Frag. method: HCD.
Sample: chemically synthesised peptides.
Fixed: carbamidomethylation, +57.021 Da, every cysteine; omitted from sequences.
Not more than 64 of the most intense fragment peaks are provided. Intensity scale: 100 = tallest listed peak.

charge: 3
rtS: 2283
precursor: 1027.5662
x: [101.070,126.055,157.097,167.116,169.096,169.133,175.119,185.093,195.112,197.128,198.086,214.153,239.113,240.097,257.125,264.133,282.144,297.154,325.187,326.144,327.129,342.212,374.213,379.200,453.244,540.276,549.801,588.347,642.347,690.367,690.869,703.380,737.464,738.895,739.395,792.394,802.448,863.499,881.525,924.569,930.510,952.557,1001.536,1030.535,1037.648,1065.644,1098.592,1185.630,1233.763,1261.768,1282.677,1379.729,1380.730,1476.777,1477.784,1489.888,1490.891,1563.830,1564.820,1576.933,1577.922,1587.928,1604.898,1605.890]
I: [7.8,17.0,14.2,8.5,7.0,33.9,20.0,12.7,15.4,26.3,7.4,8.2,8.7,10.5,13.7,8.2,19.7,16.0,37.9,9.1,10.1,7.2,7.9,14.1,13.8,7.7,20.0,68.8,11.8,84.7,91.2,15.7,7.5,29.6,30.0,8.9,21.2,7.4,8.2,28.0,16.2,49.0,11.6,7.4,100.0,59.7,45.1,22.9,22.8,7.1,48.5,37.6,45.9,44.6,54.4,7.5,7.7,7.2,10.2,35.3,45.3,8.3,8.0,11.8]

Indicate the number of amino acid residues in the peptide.
30 residues.

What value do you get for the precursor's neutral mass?
The expression (m/z − 1.00728) × 3 evaluates to 3079.677 Da.

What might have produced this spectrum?
APIRTVVGSAIPVQQSPPPSPAQVDTLQAR, 99%

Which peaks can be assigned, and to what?
mz,ion
1037.65,a11
690.87,y13^2+ 13C
690.37,y13^2+
588.35,y5
1065.64,b11
1477.78,y14 13C
952.56,b10
1282.68,y12
1380.73,y13 13C
1098.59,y10
1476.78,y14
325.19,PVQ internal
1379.73,y13
169.13,PV-CO internal
739.40,y14^2+ 13C
738.90,y14^2+
924.57,a10
197.13,PV internal
1185.63,y11
1233.76,a13
802.45,y7
175.12,y1
549.80,y10^2+
282.14,SPP internal
930.51,y8
297.15,PAQ internal
703.38,y6
195.11,PP internal
157.10,VG internal
379.20,SPPP internal
453.24,PVQQ internal
257.13,QQ internal
185.09,SP internal
1605.89,b16 13C
1001.54,y9
1564.82,y15 13C
167.12,PP-CO internal
881.53,b9
264.13,SPP-H2O internal
1604.90,b16
374.21,y3
101.07,imm. Q
540.28,PVQQS internal
737.46,b7
863.50,b9-H2O
1563.83,y15
1261.77,b13
169.10,b2

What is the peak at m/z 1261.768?
At m/z 1261.768: b13, corresponding to the first 13 residues (APIRTVVGSAIPV), charge 1+.

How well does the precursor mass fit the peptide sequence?
The m/z should be 1027.5666 in theory, so the error is -0.3 ppm.

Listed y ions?
y1, y3, y5, y6, y7, y8, y9, y10, y11, y12, y13, y14 and y15.